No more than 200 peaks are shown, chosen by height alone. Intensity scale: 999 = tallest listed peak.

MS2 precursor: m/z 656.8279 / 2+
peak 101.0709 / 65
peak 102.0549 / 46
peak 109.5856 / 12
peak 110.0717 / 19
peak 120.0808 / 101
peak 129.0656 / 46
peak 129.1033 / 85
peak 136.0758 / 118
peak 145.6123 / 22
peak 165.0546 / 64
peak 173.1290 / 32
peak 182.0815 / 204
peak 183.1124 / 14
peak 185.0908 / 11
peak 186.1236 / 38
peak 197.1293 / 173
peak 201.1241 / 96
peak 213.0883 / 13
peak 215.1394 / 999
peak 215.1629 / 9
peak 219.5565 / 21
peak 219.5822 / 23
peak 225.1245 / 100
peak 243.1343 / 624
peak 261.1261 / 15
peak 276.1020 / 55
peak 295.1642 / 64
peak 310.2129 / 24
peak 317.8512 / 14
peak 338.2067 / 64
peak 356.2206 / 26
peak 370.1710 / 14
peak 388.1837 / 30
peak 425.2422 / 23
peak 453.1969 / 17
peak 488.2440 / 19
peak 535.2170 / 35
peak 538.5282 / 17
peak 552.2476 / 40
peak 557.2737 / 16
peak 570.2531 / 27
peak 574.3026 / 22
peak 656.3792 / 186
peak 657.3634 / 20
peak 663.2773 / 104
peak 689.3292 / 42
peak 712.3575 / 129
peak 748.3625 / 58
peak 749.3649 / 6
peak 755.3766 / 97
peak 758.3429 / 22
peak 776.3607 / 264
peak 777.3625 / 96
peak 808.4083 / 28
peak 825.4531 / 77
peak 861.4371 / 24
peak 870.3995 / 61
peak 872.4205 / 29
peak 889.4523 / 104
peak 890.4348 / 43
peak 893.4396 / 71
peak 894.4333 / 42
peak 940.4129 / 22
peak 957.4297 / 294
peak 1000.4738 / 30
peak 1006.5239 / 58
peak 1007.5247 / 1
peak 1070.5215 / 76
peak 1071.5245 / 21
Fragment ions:
  182.0815 y1 +Y
  295.1642 y2 +L
  570.2531 y4 +M(+15.99)Q
  755.3766 y6 +GK
  870.3995 y7 +D
  957.4297 y8 +S
  1070.5215 y9 +I
  243.1343 b2 +EI
  356.2206 b3 +I
  890.4348 b8
  552.2476 y4-18
  893.4396 y8-64
  940.4129 y8-17
  1006.5239 y9-64
  225.1245 b2-18
  338.2067 b3-18
  425.2422 b4-18
  872.4205 b8-18
  1000.4738 b9-18
  557.2737 b10-18(2+)
  102.0549 a1
  215.1394 a2
  173.1290 internal-IS-28
  183.1124 internal-IS-18
  186.1236 internal-GK
  201.1241 internal-IS
  276.1020 internal-M(+15.99)Q
  388.1837 internal-SDGK
  101.0709 Imm-Q
  136.0758 Imm-Y
  1007.5247 y9-64 iso1
  1071.5245 y9 iso1
Top hit: EIISDGKM(+15.99)QLY
Reliability: 0.99
Next best: -
Calculated monoisotopic mass: 1311.6381 Da | Error: +2.4 ppm | Share of listed intensity explained: 64% | Bond coverage: 8 of 10 | Protein: Zinc finger protein 607 (ZNF607, Q96SK3) | Residues: 85-95 | Organism: Homo sapiens | Precursor neutral mass: 1311.641 Da | Order taken from the database: E1-I2, G6-K7

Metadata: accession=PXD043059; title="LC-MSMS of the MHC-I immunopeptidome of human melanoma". Species sampled: Homo sapiens. The sample: extract: MHC class I immunoprecipitated peptides. No digest: the peptides were measured without adding a protease. The measurements were made on orbitrap.